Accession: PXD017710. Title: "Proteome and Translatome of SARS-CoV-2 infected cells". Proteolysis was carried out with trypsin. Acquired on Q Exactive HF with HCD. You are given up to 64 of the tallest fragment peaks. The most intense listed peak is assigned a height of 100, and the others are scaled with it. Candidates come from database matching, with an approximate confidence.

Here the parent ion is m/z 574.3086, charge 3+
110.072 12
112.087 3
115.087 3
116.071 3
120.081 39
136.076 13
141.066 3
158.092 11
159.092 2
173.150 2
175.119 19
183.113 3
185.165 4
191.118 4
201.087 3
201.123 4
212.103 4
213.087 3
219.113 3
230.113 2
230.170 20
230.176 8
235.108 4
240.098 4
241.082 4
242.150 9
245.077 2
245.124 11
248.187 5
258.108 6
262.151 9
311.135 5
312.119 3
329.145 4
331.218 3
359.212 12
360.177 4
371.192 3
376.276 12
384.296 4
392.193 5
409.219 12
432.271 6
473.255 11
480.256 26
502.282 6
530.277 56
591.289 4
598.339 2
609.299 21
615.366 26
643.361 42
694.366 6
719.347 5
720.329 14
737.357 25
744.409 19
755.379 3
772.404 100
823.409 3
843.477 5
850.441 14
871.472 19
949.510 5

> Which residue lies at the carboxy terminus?
Arginine, R.

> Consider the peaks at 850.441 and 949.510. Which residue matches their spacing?
That is a gap of 99.069, so it matches valine (V) (residue mass 99.068).

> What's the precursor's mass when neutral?
1719.904 Da, from (m/z − 1.00728) × 3.

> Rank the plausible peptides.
{"[TMT6plex]-ENGLEVLQEAFSR": "confident"}

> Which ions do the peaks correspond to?
imm(R-NH3) 112.09, imm(F) 120.08, y1-NH3 158.09, y1 175.12, AF-CO internal 191.12, EA internal 201.09, AF internal 219.11, QE-CO internal 230.11, tag ion 230.17, FS internal 235.11, QE-H2O internal 240.10, LQ internal 242.15, y2-NH3 245.12, QE internal 258.11, y2 262.15, QEA-H2O internal 311.14, QEA internal 329.15, a1 331.22, b1 359.21, y6-H2O++ 360.18, LQE internal 371.19, y3-NH3 392.19, y3 409.22, b2 473.26, y4 480.26, a3 502.28, b3 530.28, y5-H2O 591.29, y5 609.30, a4 615.37, b4 643.36, y6-H2O 719.35, y6-NH3 720.33, y6 737.36, a5 744.41, b5-NH3 755.38, b5 772.40, a6 843.48, y7 850.44, b6 871.47, y8 949.51

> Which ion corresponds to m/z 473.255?
Ion b2 is the peak at m/z 473.255: the first 2 residues (EN), charge 1+.

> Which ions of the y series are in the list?
y1, y2, y3, y4, y5, y6, y7 and y8.

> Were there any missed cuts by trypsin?
No, none.

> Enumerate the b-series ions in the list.
b1, b2, b3, b4, b5 and b6.